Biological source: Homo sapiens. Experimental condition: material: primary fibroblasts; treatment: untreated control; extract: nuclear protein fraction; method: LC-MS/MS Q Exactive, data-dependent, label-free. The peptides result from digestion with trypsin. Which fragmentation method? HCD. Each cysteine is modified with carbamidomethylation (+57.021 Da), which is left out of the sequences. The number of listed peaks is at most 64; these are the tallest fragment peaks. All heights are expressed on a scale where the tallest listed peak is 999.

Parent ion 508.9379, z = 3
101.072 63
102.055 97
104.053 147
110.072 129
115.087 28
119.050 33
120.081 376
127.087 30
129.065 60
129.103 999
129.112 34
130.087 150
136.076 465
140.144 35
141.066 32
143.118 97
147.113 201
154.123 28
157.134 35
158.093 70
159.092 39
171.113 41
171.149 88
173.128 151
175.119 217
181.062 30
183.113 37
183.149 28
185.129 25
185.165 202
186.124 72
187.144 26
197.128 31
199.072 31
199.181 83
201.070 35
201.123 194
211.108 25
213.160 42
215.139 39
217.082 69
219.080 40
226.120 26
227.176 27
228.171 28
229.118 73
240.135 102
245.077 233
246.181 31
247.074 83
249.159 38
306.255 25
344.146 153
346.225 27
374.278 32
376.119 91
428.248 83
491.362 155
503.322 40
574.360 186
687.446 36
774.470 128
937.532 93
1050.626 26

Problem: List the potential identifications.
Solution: MDEVLYSIAEKVK (0.99)

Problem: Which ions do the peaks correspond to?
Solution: Imm-E at 102.055 | Imm-M at 104.053 | y1-H2O at 129.103 | y1-NH3 at 130.087 | Imm-Y at 136.076 | y1 at 147.113 | a2 at 219.080 | y2-H2O at 228.171 | y2 at 246.181 | b2 at 247.074 | int DEV at 344.146 | y3 at 374.278 | b3 at 376.119 | y4 at 503.322 | y5 at 574.360 | y6 at 687.446 | y7 at 774.470 | y8 at 937.532 | y9 at 1050.626

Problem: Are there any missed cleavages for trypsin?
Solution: The count is 1, after K11.

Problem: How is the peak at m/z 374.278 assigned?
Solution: The peak at m/z 374.278 belongs to y3, i.e. the last 3 residues (KVK), charge 1+.